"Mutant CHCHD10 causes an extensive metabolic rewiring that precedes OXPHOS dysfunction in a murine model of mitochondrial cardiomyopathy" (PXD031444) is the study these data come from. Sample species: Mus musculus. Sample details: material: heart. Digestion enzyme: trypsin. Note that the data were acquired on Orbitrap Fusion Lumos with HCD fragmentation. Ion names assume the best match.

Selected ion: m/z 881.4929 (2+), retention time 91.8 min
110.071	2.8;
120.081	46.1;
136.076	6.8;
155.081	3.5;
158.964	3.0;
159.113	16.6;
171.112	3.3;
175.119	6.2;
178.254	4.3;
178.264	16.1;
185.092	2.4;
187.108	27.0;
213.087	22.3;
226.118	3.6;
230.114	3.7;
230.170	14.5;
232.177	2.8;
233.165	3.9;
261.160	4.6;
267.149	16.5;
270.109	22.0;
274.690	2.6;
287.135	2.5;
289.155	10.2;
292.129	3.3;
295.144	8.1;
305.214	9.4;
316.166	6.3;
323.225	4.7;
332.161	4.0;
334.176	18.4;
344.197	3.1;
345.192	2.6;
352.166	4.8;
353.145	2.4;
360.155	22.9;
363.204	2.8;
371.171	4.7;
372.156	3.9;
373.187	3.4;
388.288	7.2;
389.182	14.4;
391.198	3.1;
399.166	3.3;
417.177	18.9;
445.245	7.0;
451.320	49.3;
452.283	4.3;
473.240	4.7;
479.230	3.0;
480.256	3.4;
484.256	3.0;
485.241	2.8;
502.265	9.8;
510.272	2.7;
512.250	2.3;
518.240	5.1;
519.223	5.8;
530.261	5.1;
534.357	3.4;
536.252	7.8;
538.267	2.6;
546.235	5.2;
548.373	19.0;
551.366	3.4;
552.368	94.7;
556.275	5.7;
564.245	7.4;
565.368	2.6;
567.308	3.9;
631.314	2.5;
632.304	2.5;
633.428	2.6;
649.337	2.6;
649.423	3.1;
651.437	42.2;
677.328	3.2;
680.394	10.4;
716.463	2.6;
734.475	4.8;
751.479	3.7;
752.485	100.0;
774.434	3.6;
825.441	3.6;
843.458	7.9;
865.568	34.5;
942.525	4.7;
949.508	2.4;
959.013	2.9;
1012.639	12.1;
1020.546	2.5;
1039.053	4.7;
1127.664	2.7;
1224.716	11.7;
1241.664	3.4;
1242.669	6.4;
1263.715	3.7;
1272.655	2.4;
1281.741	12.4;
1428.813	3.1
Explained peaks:
F immonium 120.081
int. GP 155.081
a2 159.113
int. PD-CO 185.092
b2 187.108
int. PD 213.087
int. FI-CO 233.165
int. FI 261.160
int. FF-CO 267.149
int. GPD 270.109
int. FF 295.144
cleaved tag 305.214
b3-H2O 316.166
b3 334.176
int. FFG 352.166
int. PDF 360.155
int. FGPD 417.177
y1 451.320
int. PDFI 473.240
a5 510.272
y2-H2O 534.357
b5 538.267
y2 552.368
y3-H2O 633.428
y3 651.437
y4-H2O 734.475
y4 752.485
y5 865.568
y6 1012.639
y7 1127.664
y8 1224.716
y9 1281.741
y10 1428.813
Plausible peptides:
1. SVFFGPDFITVTK[TMTpro]	99%
Theoretical neutral mass: 1760.9674 Da
Mass error: +2.2 ppm
Intensity explained: 66%
Cleavages seen: 11 of 12
From protein: NFU1 iron-sulfur cluster scaffold homolog, mitochondrial (Nfu1, Q9QZ23)
Position in protein: 109-121
Species: Mus musculus
Precursor neutral mass: 1760.971 Da